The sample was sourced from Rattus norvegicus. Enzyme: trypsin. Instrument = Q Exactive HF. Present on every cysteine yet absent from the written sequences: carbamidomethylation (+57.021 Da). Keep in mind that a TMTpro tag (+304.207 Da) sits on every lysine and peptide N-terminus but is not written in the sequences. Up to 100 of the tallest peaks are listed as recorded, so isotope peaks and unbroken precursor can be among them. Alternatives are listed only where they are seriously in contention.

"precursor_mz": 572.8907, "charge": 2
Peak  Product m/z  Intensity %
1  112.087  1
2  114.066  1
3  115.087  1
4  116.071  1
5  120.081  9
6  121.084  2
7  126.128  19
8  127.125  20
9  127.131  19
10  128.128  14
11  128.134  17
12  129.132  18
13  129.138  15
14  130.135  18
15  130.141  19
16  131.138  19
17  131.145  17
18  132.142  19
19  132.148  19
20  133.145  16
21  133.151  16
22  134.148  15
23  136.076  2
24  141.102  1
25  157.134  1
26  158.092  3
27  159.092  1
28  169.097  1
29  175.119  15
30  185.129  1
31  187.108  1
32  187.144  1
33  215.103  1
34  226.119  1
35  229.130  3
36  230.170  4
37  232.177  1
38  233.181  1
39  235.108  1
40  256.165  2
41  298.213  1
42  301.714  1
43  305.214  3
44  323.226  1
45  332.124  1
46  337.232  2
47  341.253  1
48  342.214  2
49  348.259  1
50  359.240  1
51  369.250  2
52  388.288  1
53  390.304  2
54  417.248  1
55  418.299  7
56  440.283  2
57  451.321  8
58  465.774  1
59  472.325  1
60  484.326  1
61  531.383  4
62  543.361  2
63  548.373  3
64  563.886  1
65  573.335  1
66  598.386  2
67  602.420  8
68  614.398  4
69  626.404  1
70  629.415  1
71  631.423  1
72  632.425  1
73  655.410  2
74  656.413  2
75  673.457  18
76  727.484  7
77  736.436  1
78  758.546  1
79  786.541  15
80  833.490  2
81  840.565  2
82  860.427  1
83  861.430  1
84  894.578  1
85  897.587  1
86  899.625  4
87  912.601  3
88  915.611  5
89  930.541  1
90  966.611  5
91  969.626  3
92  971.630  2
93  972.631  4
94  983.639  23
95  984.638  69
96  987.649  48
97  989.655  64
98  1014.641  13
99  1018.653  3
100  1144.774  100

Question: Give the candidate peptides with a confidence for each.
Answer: LIAALLAR, probability 99%

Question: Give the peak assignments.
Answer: parent = 1144.77, tag reporter = 127.13, tag reporter = 132.15, tag reporter = 127.13, tag reporter = 126.13, tag reporter = 131.14, tag reporter = 130.14, tag reporter = 132.14, tag reporter = 130.14, tag reporter = 129.13, b(4) = 673.46, tag reporter = 128.13, tag reporter = 131.15, tag reporter = 133.15, tag reporter = 133.15, tag reporter = 129.14, tag reporter = 134.15, y(1) = 175.12, b(5) = 786.54, tag reporter = 128.13, b(3) = 602.42, y(7) = 727.48, b(1) = 418.30, b(2) = 531.38, b(6) = 899.63, y(6) = 614.40, whole tag = 305.21, y(2)-NH3 = 229.13, y(1)-NH3 = 158.09, a(1) = 390.30, y(5) = 543.36, y(3)-NH3 = 342.21, y(3) = 359.24, imm R-NH3 = 112.09, y(4) = 472.33, parent-H2O²⁺ = 563.89, a(5) = 758.55

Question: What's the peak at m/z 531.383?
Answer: The identity of the m/z 531.383 peak is b(2): the first 2 residues (LI), charge 1+.

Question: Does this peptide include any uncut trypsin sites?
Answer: Count: 0.

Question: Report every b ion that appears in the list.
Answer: b1, b2, b3, b4, b5 and b6.

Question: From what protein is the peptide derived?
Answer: A-kinase anchoring protein 17A (Akap17a, F1MAF2), residues 392 to 399 (not unique: other genes encoding it, 1).